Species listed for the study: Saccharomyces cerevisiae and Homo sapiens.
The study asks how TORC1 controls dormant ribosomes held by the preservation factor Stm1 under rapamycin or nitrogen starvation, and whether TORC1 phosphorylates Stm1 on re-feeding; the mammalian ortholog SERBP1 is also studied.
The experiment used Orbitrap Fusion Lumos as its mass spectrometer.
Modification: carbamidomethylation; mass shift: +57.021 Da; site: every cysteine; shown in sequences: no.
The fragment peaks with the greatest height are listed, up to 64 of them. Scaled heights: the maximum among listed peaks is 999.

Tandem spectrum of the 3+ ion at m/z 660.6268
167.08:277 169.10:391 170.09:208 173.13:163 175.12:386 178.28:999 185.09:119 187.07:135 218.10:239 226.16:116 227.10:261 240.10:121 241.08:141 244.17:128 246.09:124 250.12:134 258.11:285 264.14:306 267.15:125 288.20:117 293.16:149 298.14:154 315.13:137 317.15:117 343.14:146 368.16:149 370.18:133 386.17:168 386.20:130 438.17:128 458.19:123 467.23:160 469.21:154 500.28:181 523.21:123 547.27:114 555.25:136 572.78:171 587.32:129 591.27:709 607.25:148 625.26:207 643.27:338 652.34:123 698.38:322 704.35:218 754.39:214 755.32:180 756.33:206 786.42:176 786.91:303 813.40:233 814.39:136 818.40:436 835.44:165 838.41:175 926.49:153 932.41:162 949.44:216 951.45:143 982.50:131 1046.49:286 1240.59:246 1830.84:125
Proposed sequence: NMQAKS[Phospho]PPPMNLGMNNR
Reliability: confident, 99%
Modified residues: phosphorylation on S6
Chemical formula: C77H131N26O27PS3
Calculated mass: 1978.8577 Da
Intensity explained: 26%
Bond coverage: 8 of 16
Marked peaks:
167.08 277 none
169.10 391 none
170.09 208 none
173.13 163 none
175.12 386 y1
178.28 999 none
185.09 119 none
187.07 135 none
218.10 239 a2
226.16 116 none
227.10 261 none
240.10 121 none
241.08 141 none
244.17 128 none
246.09 124 b2
250.12 134 none
258.11 285 none
264.14 306 none
267.15 125 none
288.20 117 none
293.16 149 none
298.14 154 none
315.13 137 none
317.15 117 none
343.14 146 int. PMN
368.16 149 none
370.18 133 b7-H3PO4++
386.17 168 none
386.20 130 none
438.17 128 none
458.19 123 none
467.23 160 b9-H3PO4++
469.21 154 none
500.28 181 none
523.21 123 none
547.27 114 none
555.25 136 none
572.78 171 none
587.32 129 none
591.27 709 y5
607.25 148 none
625.26 207 none
643.27 338 none
652.34 123 none
698.38 322 none
704.35 218 y6
754.39 214 none
755.32 180 none
756.33 206 none
786.42 176 none
786.91 303 none
813.40 233 none
814.39 136 none
818.40 436 y7
835.44 165 none
838.41 175 none
926.49 153 none
932.41 162 y8-NH3
949.44 216 y8
951.45 143 none
982.50 131 none
1046.49 286 y9
1240.59 246 y11
1830.84 125 none